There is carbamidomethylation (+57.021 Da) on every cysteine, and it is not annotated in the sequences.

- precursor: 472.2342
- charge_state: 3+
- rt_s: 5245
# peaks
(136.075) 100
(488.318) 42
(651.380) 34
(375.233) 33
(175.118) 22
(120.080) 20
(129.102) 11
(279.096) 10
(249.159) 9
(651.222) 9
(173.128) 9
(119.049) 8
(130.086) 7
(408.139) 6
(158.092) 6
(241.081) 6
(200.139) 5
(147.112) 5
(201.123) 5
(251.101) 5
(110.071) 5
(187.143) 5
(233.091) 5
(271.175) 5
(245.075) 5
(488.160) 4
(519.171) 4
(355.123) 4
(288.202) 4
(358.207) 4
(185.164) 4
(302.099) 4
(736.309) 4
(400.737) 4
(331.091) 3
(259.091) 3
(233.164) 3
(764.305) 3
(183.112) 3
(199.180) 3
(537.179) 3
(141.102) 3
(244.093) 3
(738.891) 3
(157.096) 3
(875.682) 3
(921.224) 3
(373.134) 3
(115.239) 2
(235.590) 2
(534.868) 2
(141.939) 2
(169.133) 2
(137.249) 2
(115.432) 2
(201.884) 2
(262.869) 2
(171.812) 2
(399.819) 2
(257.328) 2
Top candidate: YDEENIYISIR
Estimated probability: 99%
PTMs: none | Calculated monoisotopic mass: 1413.6776 Da | Precursor mass error: +2.2 ppm | Intensity explained: 70% | Backbone bonds with an ion: 9 of 10 | Residues whose order the peaks leave open: Y1-D2
Assignments: 136.075 is immonium Y, 158.092 is y1-NH3, 173.128 is internal-IS-CO, 175.118 is y1, 183.112 is internal-IS-H2O, 201.123 is internal-IS, 241.081 is internal-EE-H2O, 244.093 is internal-EN, 245.075 is internal-DE, 251.101 is a2, 259.091 is internal-EE, 271.175 is y2-NH3, 279.096 is b2, 288.202 is y2, 355.123 is internal-EEN-H2O, 358.207 is y3-NH3, 373.134 is internal-EEN, 375.233 is y3, 408.139 is b3, 488.160 is internal-DEEN, 488.318 is y4, 519.171 is b4-H2O, 537.179 is b4, 651.222 is b5, 651.380 is y5, 736.309 is a6, 764.305 is b6

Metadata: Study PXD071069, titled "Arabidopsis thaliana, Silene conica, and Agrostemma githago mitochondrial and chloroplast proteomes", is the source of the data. Sample details: organism: Arabidopsis thaliana; strain: Col-0; material: purified chloroplasts from rosette leaves; time: about 9 weeks after sowing; medium: potting mix, short day (10 h light); extract: PreOmics iST lysis, S-trap tryptic digest. The digesting enzyme was trypsin. For these measurements the instrument was Q Exactive HF and fragmentation was done by HCD.